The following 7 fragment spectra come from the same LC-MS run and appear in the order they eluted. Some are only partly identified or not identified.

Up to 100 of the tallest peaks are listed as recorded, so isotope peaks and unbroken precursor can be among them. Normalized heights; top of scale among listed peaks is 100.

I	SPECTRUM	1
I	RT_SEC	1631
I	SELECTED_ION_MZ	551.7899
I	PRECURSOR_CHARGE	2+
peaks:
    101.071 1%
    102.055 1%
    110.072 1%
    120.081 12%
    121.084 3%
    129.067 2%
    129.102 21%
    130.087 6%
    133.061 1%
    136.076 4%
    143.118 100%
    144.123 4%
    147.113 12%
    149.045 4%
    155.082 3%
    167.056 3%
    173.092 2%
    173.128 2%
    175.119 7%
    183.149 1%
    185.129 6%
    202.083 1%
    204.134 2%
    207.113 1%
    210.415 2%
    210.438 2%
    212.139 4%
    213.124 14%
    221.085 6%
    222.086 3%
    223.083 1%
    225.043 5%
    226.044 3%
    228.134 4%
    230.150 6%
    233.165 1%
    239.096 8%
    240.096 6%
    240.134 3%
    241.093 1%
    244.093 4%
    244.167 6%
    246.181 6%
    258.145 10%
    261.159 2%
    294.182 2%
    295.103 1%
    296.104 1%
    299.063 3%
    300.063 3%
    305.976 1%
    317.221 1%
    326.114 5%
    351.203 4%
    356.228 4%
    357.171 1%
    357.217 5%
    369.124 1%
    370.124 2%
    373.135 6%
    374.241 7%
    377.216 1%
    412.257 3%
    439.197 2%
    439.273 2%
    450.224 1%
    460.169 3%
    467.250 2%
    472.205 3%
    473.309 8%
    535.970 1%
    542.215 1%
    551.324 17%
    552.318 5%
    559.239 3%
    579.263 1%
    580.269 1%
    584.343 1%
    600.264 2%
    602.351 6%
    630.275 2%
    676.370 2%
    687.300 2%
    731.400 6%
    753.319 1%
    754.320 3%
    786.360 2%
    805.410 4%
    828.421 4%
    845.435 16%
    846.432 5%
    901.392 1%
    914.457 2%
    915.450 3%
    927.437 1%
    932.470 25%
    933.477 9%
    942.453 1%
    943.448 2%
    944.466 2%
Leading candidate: [Carbamidomethyl]-LSNEEVQVK
Confidence: probable
Calculated mass: 1101.5666 Da | Matched intensity: 58% | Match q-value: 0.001
Fragment matches:
101.071: immonium Q
102.055: immonium E
129.102: y1-H2O
130.087: y1-NH3
143.118: a1
144.123: a1 isotope
147.113: y1
202.083: int SN
228.134: int VQ
230.150: a2
240.134: b2-H2O
244.093: int NE
246.181: y2
258.145: b2
356.228: y3-H2O
357.217: y3-NH3
373.135: int NEE
374.241: y3
460.169: int SNEE
472.205: int NEEV
473.309: y4
584.343: y5-H2O
602.351: y5
630.275: b5
731.400: y6
845.435: y7
846.432: y7 isotope
914.457: y8-H2O
915.450: y8-NH3
932.470: y8
933.477: y8 isotope

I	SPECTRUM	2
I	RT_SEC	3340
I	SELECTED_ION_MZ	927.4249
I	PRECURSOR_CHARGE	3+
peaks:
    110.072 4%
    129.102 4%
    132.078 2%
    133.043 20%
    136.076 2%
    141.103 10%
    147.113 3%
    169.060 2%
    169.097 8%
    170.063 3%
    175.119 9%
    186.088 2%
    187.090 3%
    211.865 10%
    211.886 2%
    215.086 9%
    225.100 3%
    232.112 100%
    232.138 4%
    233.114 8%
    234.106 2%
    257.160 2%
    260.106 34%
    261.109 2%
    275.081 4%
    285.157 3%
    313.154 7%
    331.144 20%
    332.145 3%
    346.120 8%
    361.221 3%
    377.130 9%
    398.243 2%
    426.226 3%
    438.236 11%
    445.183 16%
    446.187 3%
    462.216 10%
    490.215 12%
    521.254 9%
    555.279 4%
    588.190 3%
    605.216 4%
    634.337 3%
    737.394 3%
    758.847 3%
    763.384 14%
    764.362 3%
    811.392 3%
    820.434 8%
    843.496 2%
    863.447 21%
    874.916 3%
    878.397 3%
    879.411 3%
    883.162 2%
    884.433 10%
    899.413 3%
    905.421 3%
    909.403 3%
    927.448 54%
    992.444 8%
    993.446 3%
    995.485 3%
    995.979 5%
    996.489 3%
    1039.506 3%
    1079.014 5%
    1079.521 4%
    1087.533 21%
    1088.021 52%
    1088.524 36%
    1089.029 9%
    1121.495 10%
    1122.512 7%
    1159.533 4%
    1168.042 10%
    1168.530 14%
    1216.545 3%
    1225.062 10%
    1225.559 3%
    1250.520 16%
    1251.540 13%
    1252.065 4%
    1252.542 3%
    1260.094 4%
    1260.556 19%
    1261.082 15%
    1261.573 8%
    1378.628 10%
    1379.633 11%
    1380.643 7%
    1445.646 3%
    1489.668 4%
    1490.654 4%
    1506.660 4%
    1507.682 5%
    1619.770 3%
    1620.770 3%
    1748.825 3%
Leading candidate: C[Carbamidomethyl]VANC[Carbamidomethyl]PSGAIELQKEENDELC[Carbamidomethyl]SVR as its M+2 isotope
Confidence: favoured
Competing matches: C[Carbamidomethyl]VANC[Carbamidomethyl]PSGAIELQ[Deamidated]KEENDELC[Carbamidomethyl]SVR as its M+1 isotope (outside chance)
The extra dalton could be deamidation or an isotope peak.
Fragment matches for the leading candidate:
133.043: a1
175.119: y1
186.088: int AN
232.112: a2
233.114: a2 isotope
257.160: y2-NH3
260.106: b2
261.109: b2 isotope
275.081: int NC[Carbamidomethyl]
285.157: int VAN
331.144: b3
332.145: b3 isotope
346.120: int ANC[Carbamidomethyl]
361.221: y3
445.183: b4
446.187: b4 isotope
521.254: y4
555.279: int PSGAIE
588.190: b5-NH3
605.216: b5
634.337: y5
763.384: y6
874.916: y14++
878.397: y7
992.444: y8
993.446: y8 isotope
995.485: y17++
995.979: y17++ isotope
996.489: y17++ 2nd isotope
1079.014: y19-NH3++
1079.521: y19-NH3++ isotope
1087.533: y19++
1121.495: y9
1250.520: y10
1260.094: y22++
1378.628: y11
1379.633: y11 isotope
1380.643: y11 2nd isotope
1489.668: y12-NH3
1506.660: y12
1619.770: y13
1620.770: y13 isotope
1748.825: y14

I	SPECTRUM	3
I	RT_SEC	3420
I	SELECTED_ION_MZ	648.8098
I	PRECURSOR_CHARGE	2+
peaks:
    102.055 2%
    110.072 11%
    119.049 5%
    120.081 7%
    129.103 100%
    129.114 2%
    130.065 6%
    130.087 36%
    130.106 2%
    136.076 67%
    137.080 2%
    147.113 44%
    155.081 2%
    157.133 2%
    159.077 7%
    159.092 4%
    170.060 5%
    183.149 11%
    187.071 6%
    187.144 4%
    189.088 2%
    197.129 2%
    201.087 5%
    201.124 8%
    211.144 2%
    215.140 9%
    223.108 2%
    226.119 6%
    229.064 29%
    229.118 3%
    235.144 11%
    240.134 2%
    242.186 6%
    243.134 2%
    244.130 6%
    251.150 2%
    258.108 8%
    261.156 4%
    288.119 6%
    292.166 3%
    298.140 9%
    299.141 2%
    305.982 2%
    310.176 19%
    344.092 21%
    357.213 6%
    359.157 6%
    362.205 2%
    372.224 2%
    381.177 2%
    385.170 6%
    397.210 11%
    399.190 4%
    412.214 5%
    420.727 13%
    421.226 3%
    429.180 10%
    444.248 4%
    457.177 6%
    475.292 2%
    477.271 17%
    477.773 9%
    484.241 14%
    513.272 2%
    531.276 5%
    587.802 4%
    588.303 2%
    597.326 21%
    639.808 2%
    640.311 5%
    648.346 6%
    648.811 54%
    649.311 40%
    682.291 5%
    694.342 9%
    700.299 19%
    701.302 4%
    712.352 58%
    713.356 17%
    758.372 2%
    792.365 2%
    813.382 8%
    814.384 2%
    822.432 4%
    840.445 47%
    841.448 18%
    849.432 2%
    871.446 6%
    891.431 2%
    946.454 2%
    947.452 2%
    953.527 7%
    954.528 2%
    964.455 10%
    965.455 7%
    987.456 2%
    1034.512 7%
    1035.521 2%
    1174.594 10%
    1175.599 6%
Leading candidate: MN[Ammonia-loss]DIKDLSSYK
Confidence: favoured
Fragment matches:
129.103: y1-H2O
130.087: y1-NH3
136.076: immonium Y
137.080: immonium Y isotope
147.113: y1
201.124: int LS
229.064: b2
229.118: int DI
242.186: int IK
244.130: int KD
292.166: y2-H2O
310.176: y2
344.092: b3
357.213: int DIK
397.210: y3
412.214: y7-NH3++
420.727: y7++
421.226: y7++ isotope
429.180: a4
444.248: int KDLS
457.177: b4
477.271: y8++
477.773: y8++ isotope
484.241: y4
597.326: y5
639.808: p-H2O++
648.811: p++
649.311: p++ isotope
682.291: b6-H2O
694.342: y6-H2O
700.299: b6
701.302: b6 isotope
712.352: y6
713.356: y6 isotope
813.382: b7
814.384: b7 isotope
822.432: y7-H2O
840.445: y7
841.448: y7 isotope
953.527: y8
954.528: y8 isotope
987.456: b9

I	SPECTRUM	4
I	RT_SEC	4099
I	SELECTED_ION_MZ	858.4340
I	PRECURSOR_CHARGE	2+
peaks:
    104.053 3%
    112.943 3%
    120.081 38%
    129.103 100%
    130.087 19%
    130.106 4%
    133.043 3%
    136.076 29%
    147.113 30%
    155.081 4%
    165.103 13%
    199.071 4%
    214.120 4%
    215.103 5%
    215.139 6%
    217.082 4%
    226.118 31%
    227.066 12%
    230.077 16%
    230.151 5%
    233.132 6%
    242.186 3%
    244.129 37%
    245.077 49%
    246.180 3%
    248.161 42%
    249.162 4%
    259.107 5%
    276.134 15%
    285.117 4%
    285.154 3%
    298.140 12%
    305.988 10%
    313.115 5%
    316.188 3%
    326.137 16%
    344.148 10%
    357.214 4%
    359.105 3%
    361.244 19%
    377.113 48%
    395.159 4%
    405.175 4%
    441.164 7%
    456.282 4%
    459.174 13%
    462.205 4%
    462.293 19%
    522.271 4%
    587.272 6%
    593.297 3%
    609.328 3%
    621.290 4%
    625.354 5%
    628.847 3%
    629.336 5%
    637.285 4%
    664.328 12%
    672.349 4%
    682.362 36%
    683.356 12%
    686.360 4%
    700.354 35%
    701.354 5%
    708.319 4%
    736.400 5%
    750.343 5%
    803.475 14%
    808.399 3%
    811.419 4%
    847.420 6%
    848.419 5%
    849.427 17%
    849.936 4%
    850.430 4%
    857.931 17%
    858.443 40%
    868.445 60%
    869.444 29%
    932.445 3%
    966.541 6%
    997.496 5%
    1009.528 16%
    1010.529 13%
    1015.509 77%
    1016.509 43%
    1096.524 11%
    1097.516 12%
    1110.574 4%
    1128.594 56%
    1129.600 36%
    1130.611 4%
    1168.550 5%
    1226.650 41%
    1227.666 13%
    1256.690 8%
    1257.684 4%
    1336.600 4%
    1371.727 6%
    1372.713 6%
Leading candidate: EDVDKLFGEGYTLTK as its M+1 isotope
Confidence: secure
Calculated mass: 1713.8461 Da | Matched intensity: 65% | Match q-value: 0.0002
Fragment matches:
120.081: immonium F
129.103: y1-H2O
130.087: y1-NH3
130.106: y1-H2O isotope
136.076: immonium Y
147.113: y1
215.103: int DV
215.139: int TL
217.082: a2
227.066: b2-H2O
230.151: y2-H2O
242.186: int KL
244.129: int DK
245.077: b2
248.161: y2
249.162: y2 isotope
316.188: int TLT
326.137: b3-H2O
344.148: b3
357.214: int DKL
361.244: y3
441.164: b4-H2O
456.282: int VDKL
459.174: b4
462.293: y4
587.272: b5
625.354: y5
628.847: y11++
686.360: y12++
700.354: b6
701.354: b6 isotope
811.419: y7
847.420: b7
848.419: b7 isotope
849.427: p-NH3++
849.936: p-NH3++ isotope
857.931: p++
868.445: y8
869.444: y8 isotope
997.496: y9-H2O
1015.509: y9
1016.509: y9 isotope
1110.574: y10-H2O
1128.594: y10
1129.600: y10 isotope
1130.611: y10 2nd isotope
1256.690: y11
1257.684: y11 isotope
1336.600: b12-H2O
1371.727: y12

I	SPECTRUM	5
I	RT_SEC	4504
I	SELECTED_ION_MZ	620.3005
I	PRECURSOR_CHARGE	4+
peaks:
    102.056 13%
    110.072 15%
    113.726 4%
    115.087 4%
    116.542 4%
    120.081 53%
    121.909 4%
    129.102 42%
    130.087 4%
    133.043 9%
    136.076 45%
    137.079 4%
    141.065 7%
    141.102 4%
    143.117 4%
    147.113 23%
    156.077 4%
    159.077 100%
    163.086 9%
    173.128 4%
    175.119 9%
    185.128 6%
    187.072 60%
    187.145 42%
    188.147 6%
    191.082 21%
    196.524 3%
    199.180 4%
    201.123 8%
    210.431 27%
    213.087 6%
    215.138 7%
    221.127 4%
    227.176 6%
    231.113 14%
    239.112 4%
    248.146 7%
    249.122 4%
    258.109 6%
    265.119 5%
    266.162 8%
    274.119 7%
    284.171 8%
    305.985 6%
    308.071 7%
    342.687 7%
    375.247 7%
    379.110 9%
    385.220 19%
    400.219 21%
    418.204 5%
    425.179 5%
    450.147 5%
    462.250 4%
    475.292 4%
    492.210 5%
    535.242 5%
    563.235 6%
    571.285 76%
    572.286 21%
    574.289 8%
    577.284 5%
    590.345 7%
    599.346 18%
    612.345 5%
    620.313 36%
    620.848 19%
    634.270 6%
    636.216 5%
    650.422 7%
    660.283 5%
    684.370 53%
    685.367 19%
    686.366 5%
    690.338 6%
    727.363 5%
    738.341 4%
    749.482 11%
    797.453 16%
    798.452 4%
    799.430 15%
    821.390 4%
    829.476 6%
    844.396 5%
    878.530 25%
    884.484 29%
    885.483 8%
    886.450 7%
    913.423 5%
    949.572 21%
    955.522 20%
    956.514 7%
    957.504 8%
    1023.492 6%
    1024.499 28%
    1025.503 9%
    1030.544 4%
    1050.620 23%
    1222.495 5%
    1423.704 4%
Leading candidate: DAAC[Carbamidomethyl]M[Oxidation]ALATDKEDIASLLGETHK as its M+2 isotope
Confidence: secure
Calculated mass: 2475.1621 Da | Matched intensity: 45% | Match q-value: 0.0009
Fragment matches:
102.056: immonium E
110.072: immonium H
129.102: y1-H2O
130.087: y1-NH3
133.043: immonium C(cam)
147.113: y1
159.077: a2
187.072: b2
249.122: y4-NH3++
258.109: b3
266.162: y2-H2O
284.171: y2
342.687: y6++
379.110: int AC[Carbamidomethyl]M[Oxidation]
385.220: y3
425.179: int GETH
450.147: int AAC[Carbamidomethyl]M[Oxidation]
571.285: y5
572.286: y5 isotope
636.216: b6
684.370: y6
685.367: y6 isotope
686.366: y6 2nd isotope
797.453: y7
798.452: y7 isotope
884.484: y8
885.483: y8 isotope
955.522: y9

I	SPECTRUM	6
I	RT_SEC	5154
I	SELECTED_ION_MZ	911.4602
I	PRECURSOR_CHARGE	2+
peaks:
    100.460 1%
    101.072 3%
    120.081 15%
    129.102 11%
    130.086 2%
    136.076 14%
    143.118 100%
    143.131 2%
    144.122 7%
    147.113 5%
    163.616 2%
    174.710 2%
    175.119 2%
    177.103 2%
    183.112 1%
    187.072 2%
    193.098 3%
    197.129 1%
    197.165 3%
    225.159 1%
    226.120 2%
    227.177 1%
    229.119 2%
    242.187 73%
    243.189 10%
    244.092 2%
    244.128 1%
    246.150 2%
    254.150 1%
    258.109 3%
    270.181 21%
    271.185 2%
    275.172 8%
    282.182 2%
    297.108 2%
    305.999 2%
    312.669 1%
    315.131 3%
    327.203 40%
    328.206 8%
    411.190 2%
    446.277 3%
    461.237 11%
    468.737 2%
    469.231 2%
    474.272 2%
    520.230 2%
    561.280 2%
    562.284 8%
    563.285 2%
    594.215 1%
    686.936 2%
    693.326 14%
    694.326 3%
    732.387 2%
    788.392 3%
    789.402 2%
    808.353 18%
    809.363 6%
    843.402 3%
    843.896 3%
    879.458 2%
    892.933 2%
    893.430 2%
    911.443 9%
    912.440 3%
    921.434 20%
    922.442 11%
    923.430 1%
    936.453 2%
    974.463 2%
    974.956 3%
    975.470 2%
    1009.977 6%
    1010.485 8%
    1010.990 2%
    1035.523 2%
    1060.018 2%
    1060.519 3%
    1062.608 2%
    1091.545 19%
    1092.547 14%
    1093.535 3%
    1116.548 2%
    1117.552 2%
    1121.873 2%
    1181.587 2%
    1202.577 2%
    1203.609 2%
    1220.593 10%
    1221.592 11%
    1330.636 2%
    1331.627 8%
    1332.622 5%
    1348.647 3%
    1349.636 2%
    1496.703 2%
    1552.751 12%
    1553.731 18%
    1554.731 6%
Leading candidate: [Carbamidomethyl]-IVGFQEGIIDMTGEGAK
Confidence: favoured
Fragment matches:
101.072: immonium Q
120.081: immonium F
129.102: y1-H2O
130.086: y1-NH3
143.118: a1
144.122: a1 isotope
147.113: y1
187.072: int EG
227.177: int II
229.119: int ID
242.187: a2
243.189: a2 isotope
244.092: int GEG
258.109: int QE
270.181: b2
271.185: b2 isotope
275.172: y3
315.131: int QEG
327.203: b3
328.206: b3 isotope
446.277: a4
461.237: y5
474.272: b4
562.284: y6
563.285: y6 isotope
693.326: y7
694.326: y7 isotope
788.392: b7
789.402: b7 isotope
808.353: y8
809.363: y8 isotope
921.434: y9
922.442: y9 isotope
1091.545: y11
1092.547: y11 isotope
1202.577: y12-H2O
1220.593: y12
1221.592: y12 isotope
1330.636: y13-H2O
1331.627: y13-NH3
1332.622: y13-NH3 isotope
1348.647: y13
1552.751: y15

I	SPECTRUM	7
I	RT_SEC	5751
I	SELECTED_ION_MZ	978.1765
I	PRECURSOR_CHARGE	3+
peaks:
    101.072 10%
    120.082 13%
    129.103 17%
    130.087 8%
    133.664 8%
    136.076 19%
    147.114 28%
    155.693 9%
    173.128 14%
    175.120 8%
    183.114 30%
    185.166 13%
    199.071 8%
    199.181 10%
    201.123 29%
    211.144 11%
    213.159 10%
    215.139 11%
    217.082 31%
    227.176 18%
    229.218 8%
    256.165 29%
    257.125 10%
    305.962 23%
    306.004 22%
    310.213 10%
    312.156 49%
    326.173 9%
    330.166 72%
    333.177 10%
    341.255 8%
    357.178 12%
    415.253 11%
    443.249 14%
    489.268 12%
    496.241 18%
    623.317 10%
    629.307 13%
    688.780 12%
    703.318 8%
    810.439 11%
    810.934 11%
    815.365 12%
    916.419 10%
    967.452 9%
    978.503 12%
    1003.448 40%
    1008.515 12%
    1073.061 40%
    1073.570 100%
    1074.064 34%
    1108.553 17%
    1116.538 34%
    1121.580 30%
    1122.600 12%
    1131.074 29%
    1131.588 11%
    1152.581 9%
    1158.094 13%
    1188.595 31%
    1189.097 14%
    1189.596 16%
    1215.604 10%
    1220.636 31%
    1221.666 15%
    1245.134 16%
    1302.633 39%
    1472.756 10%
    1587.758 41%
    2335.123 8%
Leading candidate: ISELLDDPSIIDENRLAQ[Deamidated]EVAIYADK as its M+1 isotope
Confidence: favoured
Competing matches: ISELLDDPSIIDEN[Deamidated]RLAQEVAIYADK as its M+1 isotope (outside chance)
Fragment matches for the leading candidate:
129.103: y1-H2O
130.087: y1-NH3
136.076: immonium Y
147.114: y1
173.128: a2
183.114: b2-H2O
201.123: b2
312.156: b3-H2O
330.166: b3
333.177: y3
415.253: a4
443.249: b4
496.241: y4
1073.570: y19++
1074.064: y19++ isotope
1108.553: y10
1131.074: y20++
1188.595: y21++
1189.097: y21++ isotope
1189.596: y21++ 2nd isotope
1245.134: y22++

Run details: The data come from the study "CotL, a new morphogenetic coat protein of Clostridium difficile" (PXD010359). Organism(s): Clostridioides difficile 630. Conditions of this sample: strain: 630; material: spores; extract: total spore proteins, urea 8 M. Proteolysis was carried out with trypsin. Instrument: Q Exactive HF, HCD.